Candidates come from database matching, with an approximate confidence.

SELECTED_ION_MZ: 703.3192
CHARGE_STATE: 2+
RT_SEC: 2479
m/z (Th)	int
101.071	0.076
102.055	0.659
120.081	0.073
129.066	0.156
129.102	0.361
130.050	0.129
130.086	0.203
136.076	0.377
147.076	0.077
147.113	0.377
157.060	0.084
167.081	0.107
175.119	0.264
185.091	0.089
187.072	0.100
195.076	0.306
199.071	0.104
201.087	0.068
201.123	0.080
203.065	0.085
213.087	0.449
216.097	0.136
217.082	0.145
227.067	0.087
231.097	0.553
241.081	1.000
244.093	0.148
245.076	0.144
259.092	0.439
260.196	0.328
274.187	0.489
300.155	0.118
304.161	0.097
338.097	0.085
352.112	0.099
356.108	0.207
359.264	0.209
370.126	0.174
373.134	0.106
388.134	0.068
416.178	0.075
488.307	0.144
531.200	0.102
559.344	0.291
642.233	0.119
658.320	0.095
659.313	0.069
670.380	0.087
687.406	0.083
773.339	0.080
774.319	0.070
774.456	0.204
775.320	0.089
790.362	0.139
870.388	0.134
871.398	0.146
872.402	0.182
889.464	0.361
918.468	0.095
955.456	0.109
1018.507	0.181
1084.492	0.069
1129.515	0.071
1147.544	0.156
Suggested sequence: EEEEDSQAEVLK [very high]
Chemical formula: C57H92N14O27
Intensity explained: 55%
Cleavages seen: 9 of 11
Organism: Homo sapiens
Residues the ladder does not order: D5-S6
Peaks accounted for: y(1) +K (147.113); y(2) +L (260.196); y(3) +V (359.264); y(4) +E (488.307); y(5) +A (559.344); y(6) +Q (687.406); y(8) +DS (889.464); y(9) +E (1018.507); y(10) +E (1147.544); b(2) +EE (259.092); b(3) +E (388.134); y(1)-H2O (129.102); y(1)-NH3 (130.086); y(6)-NH3 (670.380); b(2)-H2O (241.081); b(3)-H2O (370.126); a(1) (102.055); a(2) (231.097); int(AE) (201.087); int(DS) (203.065); int(SQ) (216.097); int(ED-CO) (217.082); int(ED-H2O) (227.067); int(ED) (245.076); int(AEV) (300.155); int(SQAE) (416.178); immonium Q (101.071)

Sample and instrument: Derived from Homo sapiens. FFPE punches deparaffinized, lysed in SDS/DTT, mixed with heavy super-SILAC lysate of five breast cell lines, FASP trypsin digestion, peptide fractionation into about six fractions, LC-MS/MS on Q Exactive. Recorded for this sample: material: breast tumour tissue (FFPE) spiked with super-SILAC mix. The spectra were recorded with HCD fragmentation.